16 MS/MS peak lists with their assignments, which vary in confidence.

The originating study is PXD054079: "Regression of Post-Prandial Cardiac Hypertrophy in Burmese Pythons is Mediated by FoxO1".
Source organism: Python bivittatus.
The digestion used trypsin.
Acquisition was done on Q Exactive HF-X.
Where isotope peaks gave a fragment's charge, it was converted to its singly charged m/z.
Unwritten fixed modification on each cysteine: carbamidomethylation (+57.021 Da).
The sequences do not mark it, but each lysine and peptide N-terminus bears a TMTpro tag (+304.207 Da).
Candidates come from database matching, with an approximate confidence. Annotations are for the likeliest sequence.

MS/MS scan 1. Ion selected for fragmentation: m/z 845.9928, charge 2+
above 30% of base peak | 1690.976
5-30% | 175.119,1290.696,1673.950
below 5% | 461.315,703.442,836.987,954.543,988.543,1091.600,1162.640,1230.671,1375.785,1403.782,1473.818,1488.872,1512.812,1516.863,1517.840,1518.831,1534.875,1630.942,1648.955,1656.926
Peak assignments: y1 (175.119), y8 (988.543), y10 (1230.671), b1 (461.315), b3 (703.442), b5 (954.543), b6 (1091.600), b7 (1162.640), b8 (1290.696), b9 (1403.782), b10 (1516.863), a9 (1375.785), a10 (1488.872), precursor-18^2+ (836.987), precursor (1690.976)
Peptide call: RLEHNHAQLLR (confidence 0.99)
Share of listed intensity explained: 76%
Backbone bonds with an ion: 8 of 10
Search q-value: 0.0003

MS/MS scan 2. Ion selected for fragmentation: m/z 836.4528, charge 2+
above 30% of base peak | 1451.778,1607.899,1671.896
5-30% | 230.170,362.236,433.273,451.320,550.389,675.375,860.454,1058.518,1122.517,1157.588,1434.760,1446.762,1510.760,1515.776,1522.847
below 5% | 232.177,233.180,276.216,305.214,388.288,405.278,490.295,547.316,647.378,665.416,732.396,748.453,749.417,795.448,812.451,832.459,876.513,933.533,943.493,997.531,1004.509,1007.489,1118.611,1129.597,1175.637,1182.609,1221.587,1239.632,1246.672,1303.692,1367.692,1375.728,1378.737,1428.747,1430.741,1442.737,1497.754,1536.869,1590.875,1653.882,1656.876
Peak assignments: y1 (451.320), y2 (550.389), y3 (665.416), y4 (812.451), y6 (997.531), y8 (1182.609), y9 (1239.632), b1 (362.236), b2 (433.273), b3 (490.295), b4 (547.316), b5 (675.375), b6 (732.396), b7 (860.454), b8 (1007.489), b9 (1122.517), b10 (1221.587), y4-64 (748.453), y5-64 (876.513), y6-64 (933.533), y8-64 (1118.611), y9-64 (1175.637), y10-64 (1246.672), b8-64 (943.493), b9-64 (1058.518), b10-64 (1157.588), a2 (405.278), a5 (647.378), a7 (832.459), precursor (1671.896), whole tag (305.214)
Peptide call: GAGGQGQM(+15.99)DVK (confidence 0.99)
Share of listed intensity explained: 40%
Backbone bonds with an ion: 10 of 10
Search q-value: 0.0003

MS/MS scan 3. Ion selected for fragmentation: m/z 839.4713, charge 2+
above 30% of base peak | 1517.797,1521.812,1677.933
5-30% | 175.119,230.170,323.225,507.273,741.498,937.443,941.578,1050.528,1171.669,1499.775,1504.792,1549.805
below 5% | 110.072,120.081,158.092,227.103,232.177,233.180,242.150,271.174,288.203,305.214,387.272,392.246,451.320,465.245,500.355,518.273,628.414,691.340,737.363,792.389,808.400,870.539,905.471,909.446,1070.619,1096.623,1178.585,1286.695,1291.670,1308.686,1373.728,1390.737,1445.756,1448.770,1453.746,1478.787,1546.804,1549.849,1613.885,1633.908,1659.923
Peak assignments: y1 (175.119), y2 (288.203), y3 (387.272), y4 (500.355), y5 (628.414), y6 (741.498), y7 (870.539), y8 (941.578), y9 (1070.619), y10 (1171.669), y11 (1286.695), b1 (392.246), b2 (507.273), b4 (737.363), b5 (808.400), b6 (937.443), b7 (1050.528), b8 (1178.585), b9 (1291.670), b10 (1390.737), y1-17 (158.092), y2-17 (271.174), a6 (909.446), precursor (1677.933), whole tag (305.214)
Peptide call: SDTEAELQLVIR (confidence 0.99)
Share of listed intensity explained: 50%
Backbone bonds with an ion: 11 of 11
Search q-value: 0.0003

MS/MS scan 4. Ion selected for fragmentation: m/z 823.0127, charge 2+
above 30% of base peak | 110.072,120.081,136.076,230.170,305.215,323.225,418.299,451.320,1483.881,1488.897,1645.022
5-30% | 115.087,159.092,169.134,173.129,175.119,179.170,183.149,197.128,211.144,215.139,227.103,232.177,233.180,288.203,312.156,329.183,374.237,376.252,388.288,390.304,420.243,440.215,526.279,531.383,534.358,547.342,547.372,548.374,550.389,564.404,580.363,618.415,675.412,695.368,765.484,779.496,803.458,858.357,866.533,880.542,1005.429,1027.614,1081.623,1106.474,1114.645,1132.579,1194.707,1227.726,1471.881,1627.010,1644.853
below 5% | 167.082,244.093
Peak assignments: y1 (451.320), y2 (564.404), y4 (779.496), y5 (880.542), y6 (1027.614), y7 (1114.645), y8 (1227.726), b1 (418.299), b2 (531.383), b3 (618.415), b4 (765.484), b5 (866.533), b7 (1081.623), b8 (1194.707), a1 (390.304), precursor (1645.022), internal-SQL (329.183), imm(F) (120.081), whole tag (305.215)
Peptide call: LLSFTSQLK (confidence 0.99)
Share of listed intensity explained: 43%
Backbone bonds with an ion: 7 of 8
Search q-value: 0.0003

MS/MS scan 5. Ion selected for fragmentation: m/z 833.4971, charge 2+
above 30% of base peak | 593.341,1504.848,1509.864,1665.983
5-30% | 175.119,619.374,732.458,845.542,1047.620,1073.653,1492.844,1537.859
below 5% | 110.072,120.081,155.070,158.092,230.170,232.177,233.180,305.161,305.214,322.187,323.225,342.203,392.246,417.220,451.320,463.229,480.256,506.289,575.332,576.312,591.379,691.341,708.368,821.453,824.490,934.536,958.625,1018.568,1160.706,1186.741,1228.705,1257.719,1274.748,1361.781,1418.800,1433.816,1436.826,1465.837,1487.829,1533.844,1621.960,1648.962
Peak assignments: y1 (175.119), y2 (322.187), y4 (480.256), y5 (593.341), y6 (708.368), y7 (821.453), y8 (934.536), y9 (1047.620), y10 (1160.706), y11 (1274.748), b1 (392.246), b2 (506.289), b3 (619.374), b4 (732.458), b5 (845.542), b6 (958.625), b7 (1073.653), b8 (1186.741), y1-17 (158.092), y2-17 (305.161), y4-17 (463.229), y5-18 (575.332), y5-17 (576.312), y6-17 (691.341), y11-17 (1257.719), a3 (591.379), precursor-18^2+ (824.490), precursor (1665.983), internal-ILD (342.203), imm(F) (120.081), whole tag (305.214)
Peptide call: SNLLILDLGTFR (confidence 0.99)
Share of listed intensity explained: 60%
Backbone bonds with an ion: 10 of 11
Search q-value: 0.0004

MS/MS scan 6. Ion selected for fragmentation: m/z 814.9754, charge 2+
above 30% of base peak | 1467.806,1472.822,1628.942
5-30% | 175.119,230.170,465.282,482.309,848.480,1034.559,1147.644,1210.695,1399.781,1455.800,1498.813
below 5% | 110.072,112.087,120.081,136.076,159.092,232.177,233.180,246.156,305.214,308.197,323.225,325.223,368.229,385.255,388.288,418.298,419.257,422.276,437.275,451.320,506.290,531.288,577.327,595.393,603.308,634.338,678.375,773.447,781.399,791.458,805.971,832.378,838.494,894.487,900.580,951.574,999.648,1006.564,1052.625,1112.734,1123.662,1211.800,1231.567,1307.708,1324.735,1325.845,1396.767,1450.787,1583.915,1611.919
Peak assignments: y1 (175.119), y3 (385.255), y4 (482.309), y5 (595.393), y7 (838.494), y8 (951.574), y9 (1052.625), y10 (1123.662), y11 (1210.695), b1 (419.257), b2 (506.290), b3 (577.327), b4 (678.375), b5 (791.458), b6 (848.480), b7 (1034.559), b8 (1147.644), y3-17 (368.229), y4-17 (465.282), b5-18 (773.447), a7 (1006.564), precursor-18^2+ (805.971), precursor (1628.942), internal-LPP (308.197), imm(R-17) (112.087), imm(W) (159.092), whole tag (305.214)
Peptide call: NSATLGWLPPLR (confidence 0.99)
Share of listed intensity explained: 48%
Backbone bonds with an ion: 10 of 11
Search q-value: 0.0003

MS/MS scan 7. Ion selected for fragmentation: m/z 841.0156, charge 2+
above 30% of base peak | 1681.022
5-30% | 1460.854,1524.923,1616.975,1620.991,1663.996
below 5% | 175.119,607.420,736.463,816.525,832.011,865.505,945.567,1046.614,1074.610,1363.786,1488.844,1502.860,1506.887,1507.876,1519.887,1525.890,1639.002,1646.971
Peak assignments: y1 (175.119), y2 (607.420), y3 (736.463), y4 (865.505), b4 (816.525), b5 (945.567), b6 (1074.610), a6 (1046.614), precursor-18^2+ (832.011), precursor (1681.022)
Peptide call: LRLEEEKR (confidence 0.90)
Share of listed intensity explained: 65%
Backbone bonds with an ion: 4 of 7
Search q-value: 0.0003

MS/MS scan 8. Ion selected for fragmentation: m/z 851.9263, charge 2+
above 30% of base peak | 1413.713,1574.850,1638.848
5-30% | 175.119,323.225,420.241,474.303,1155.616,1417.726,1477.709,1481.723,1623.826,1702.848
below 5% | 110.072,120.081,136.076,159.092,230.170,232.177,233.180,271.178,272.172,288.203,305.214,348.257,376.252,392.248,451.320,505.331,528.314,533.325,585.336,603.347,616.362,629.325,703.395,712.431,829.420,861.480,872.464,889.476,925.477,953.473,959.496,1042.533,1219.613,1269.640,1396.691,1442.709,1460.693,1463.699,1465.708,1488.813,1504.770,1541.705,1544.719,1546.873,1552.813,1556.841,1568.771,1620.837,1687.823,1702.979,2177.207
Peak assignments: y1 (175.119), y2 (288.203), y4 (474.303), y5 (603.347), b1 (420.241), b2 (533.325), b5 (953.473), y2-17 (271.178), y5-18 (585.336), y7-64 (872.464), y8-64 (959.496), y10-64 (1219.613), b3-64 (616.362), b4-64 (703.395), b5-64 (889.476), a1 (392.248), a2 (505.331), a5 (925.477), precursor (1702.848), imm(W) (159.092), whole tag (305.214)
Peptide call: DLM(+15.99)SWM(+15.99)ESVIR (confidence 0.90)
Share of listed intensity explained: 18%
Backbone bonds with an ion: 7 of 10
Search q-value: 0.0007

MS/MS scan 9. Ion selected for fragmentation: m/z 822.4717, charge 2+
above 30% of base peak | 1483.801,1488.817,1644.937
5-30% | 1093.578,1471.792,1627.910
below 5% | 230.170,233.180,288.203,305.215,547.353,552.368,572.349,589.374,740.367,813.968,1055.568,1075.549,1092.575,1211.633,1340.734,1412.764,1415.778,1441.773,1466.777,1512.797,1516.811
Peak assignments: y2 (552.368), y6 (1055.568), b3 (589.374), b7 (1092.575), b3-17 (572.349), b7-17 (1075.549), precursor-17^2+ (813.968), whole tag (305.215)
Peptide call: AGRPQYDTK (confidence 0.90)
Share of listed intensity explained: 7%
Backbone bonds with an ion: 2 of 8
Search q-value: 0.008

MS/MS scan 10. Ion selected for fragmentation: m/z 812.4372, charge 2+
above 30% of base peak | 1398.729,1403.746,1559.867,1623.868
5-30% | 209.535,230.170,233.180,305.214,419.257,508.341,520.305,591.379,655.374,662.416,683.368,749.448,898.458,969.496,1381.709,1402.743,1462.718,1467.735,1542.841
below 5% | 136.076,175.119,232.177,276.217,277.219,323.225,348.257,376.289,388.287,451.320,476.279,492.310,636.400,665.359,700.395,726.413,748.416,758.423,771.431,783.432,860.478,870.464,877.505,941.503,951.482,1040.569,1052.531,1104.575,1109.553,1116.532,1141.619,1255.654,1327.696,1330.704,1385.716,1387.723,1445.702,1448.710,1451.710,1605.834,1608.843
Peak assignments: y1 (451.320), y2 (508.341), y3 (655.374), y4 (726.413), y6 (941.503), y7 (1104.575), b1 (419.257), b2 (520.305), b3 (683.368), b5 (898.458), b6 (969.496), b7 (1116.532), y3-64 (591.379), y4-64 (662.416), y5-64 (749.448), y6-64 (877.505), y7-64 (1040.569), y8-64 (1141.619), b3-18 (665.359), b6-18 (951.482), b7-64 (1052.531), b8-64 (1109.553), a2 (492.310), a5 (870.464), precursor (1623.868), imm(Y) (136.076), whole tag (305.214)
Peptide call: NTYQSAM(+15.99)GK (confidence 0.99)
Share of listed intensity explained: 36%
Backbone bonds with an ion: 7 of 8
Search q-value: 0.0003

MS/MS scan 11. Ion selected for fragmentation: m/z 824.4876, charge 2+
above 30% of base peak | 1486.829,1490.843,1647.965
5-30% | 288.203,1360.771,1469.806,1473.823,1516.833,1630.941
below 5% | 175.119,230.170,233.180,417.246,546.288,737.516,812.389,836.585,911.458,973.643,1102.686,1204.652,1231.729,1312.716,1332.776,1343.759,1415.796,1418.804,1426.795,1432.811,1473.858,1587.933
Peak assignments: y1 (175.119), y2 (288.203), y3 (417.246), y4 (546.288), y6 (812.389), y7 (911.458), b1 (737.516), b2 (836.585), b3 (973.643), b4 (1102.686), b5 (1231.729), b6 (1360.771), b7 (1473.858), a6 (1332.776), precursor (1647.965)
Peptide call: KVHEEEIR (confidence 0.90)
Share of listed intensity explained: 52%
Backbone bonds with an ion: 7 of 7
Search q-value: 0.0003

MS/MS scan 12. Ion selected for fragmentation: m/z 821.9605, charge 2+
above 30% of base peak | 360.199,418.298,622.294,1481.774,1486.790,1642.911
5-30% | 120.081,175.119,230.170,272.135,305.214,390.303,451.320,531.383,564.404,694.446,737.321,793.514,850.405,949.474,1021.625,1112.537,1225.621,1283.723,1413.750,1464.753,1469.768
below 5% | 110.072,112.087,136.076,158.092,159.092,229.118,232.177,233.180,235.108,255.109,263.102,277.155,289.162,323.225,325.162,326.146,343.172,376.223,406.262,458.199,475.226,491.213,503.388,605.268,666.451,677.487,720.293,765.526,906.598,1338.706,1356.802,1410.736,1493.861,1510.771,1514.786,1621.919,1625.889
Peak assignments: y1 (175.119), y2 (289.162), y3 (360.199), y4 (475.226), y5 (622.294), y6 (737.321), y7 (850.405), y8 (949.474), y9 (1112.537), y10 (1225.621), b1 (418.298), b2 (531.383), b3 (694.446), b4 (793.514), b5 (906.598), b6 (1021.625), b8 (1283.723), y1-17 (158.092), y2-17 (272.135), y3-17 (343.172), y4-17 (458.199), y5-17 (605.268), y6-17 (720.293), a1 (390.303), a2 (503.388), a3 (666.451), precursor (1642.911), internal-LD (229.118), internal-DF-28 (235.108), internal-DF (263.102), internal-LY (277.155), internal-LYV (376.223), internal-LDFD (491.213), imm(R-17) (112.087), imm(F) (120.081), imm(Y) (136.076), whole tag (305.214)
Peptide call: LLYVLDFDANR (confidence 0.99)
Share of listed intensity explained: 64%
Backbone bonds with an ion: 10 of 10
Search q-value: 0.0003

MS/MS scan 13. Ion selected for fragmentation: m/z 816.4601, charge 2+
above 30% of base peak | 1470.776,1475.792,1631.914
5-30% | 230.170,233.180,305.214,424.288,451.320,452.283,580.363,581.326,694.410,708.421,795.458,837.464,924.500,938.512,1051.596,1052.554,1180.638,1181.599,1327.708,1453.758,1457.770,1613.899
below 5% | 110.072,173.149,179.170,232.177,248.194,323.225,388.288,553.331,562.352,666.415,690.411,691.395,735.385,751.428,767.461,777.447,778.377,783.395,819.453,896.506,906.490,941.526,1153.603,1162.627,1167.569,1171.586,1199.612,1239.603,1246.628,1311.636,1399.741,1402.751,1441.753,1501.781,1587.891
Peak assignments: y1 (451.320), y2 (580.363), y3 (708.421), y4 (837.464), y5 (938.512), y6 (1051.596), y7 (1180.638), b1 (452.283), b2 (581.326), b3 (694.410), b4 (795.458), b5 (924.500), b6 (1052.554), b7 (1181.599), y2-18 (562.352), y3-18 (690.411), y3-17 (691.395), y4-18 (819.453), y7-18 (1162.627), b4-18 (777.447), b5-18 (906.490), a1 (424.288), a2 (553.331), a3 (666.415), a4 (767.461), a5 (896.506), a7 (1153.603), precursor (1631.914), whole tag (305.214)
Peptide call: FEITEQEK (confidence 0.99)
Share of listed intensity explained: 61%
Backbone bonds with an ion: 7 of 7
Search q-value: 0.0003

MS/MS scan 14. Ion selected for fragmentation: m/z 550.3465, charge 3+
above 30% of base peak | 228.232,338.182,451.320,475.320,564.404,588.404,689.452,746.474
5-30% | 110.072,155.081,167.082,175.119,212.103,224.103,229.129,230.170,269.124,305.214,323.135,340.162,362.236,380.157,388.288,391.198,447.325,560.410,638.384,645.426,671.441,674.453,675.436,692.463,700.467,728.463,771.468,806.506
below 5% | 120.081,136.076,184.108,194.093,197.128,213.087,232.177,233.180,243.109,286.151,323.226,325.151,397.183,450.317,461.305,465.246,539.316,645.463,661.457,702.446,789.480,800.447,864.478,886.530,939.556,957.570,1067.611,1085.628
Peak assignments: y1 (451.320), y2 (564.404), y3 (692.463), y4 (806.506), b1 (362.236), b2 (475.320), b3 (588.404), b4 (689.452), b5 (746.474), b7 (957.570), b8 (1085.628), y3-18 (674.453), y3-17 (675.436), y4-17 (789.480), y5-17 (886.530), b4-18 (671.441), b5-18 (728.463), b7-18 (939.556), b8-18 (1067.611), a2 (447.325), a3 (560.410), a4 (661.457), internal-GP (155.081), internal-PN-28 (184.108), internal-PN (212.103), internal-NQ (243.109), internal-GPN (269.124), internal-PNQ (340.162), internal-GPNQ (397.183), whole tag (305.214)
Peptide call: GLLTGPNQLK (confidence 0.99)
Share of listed intensity explained: 66%
Backbone bonds with an ion: 9 of 9
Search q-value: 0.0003

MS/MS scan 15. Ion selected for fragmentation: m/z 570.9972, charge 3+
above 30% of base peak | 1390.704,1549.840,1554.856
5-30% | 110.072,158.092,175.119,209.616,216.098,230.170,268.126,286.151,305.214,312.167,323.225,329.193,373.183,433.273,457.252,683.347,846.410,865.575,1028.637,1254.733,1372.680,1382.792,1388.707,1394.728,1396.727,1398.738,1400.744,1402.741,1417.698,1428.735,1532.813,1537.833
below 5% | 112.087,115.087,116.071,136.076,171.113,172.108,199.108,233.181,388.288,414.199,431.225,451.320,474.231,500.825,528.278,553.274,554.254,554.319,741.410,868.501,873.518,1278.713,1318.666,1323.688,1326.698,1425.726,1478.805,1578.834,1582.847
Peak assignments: y1 (175.119), y3 (329.193), y4 (457.252), y6 (683.347), y7 (846.410), y8 (1278.713), b1 (433.273), b2 (865.575), b3 (1028.637), b5 (1254.733), b6 (1382.792), y1-17 (158.092), y3-17 (312.167), imm(R-17) (112.087), imm(Y) (136.076), whole tag (305.214)
Peptide call: QKYPEQPGR (confidence 0.99)
Share of listed intensity explained: 24%
Backbone bonds with an ion: 6 of 8
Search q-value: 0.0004

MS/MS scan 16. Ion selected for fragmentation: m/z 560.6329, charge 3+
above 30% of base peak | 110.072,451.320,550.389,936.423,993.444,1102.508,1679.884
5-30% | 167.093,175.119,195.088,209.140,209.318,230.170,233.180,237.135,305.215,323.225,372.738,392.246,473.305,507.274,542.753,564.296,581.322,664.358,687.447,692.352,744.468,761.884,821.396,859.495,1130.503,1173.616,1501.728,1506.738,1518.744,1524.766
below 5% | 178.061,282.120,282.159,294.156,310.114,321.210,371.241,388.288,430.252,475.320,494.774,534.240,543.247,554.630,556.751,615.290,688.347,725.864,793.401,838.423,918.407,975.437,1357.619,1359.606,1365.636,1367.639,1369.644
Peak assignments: y1 (451.320), y4 (859.495), y4^2+ (430.252), y5^2+ (494.774), b3 (692.352), b4 (821.396), b5-17 (918.407), a3 (664.358), precursor-18^3+ (554.630), precursor (1679.884), whole tag (305.215)
Peptide call: EEEENFFK (confidence 0.70)